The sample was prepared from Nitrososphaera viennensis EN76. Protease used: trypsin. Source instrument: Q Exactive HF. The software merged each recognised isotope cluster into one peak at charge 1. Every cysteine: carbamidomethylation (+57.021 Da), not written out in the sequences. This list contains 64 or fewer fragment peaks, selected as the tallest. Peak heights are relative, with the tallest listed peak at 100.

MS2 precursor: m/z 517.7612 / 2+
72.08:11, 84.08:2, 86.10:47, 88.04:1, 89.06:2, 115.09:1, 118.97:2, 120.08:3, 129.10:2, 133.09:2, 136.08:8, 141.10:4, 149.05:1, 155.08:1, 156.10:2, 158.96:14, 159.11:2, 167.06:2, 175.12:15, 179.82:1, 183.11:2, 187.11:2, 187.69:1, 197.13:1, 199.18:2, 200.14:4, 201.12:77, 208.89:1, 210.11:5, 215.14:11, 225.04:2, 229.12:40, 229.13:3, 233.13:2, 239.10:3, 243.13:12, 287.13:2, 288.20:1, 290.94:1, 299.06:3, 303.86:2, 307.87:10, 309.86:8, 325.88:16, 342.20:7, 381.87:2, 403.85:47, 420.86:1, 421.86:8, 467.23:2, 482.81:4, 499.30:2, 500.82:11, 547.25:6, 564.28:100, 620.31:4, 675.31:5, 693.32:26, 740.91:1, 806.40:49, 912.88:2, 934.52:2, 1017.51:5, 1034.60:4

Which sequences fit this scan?
DILEPYER (high, 99%)

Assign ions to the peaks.
86.10 immonium L/I, 88.04 a1, 136.08 immonium Y, 175.12 y1, 201.12 a2, 215.14 internal-LE-CO, 229.12 b2, 243.13 internal-LE, 287.13 y2-NH3, 342.20 b3, 467.23 y3, 547.25 y4-NH3, 564.28 y4, 675.31 y5-H2O, 693.32 y5, 806.40 y6

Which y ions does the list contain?
y1, y3, y4, y5 and y6.

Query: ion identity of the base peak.
Assignment for m/z 564.28: y4, i.e. the last 4 residues (PYER), charge 1+.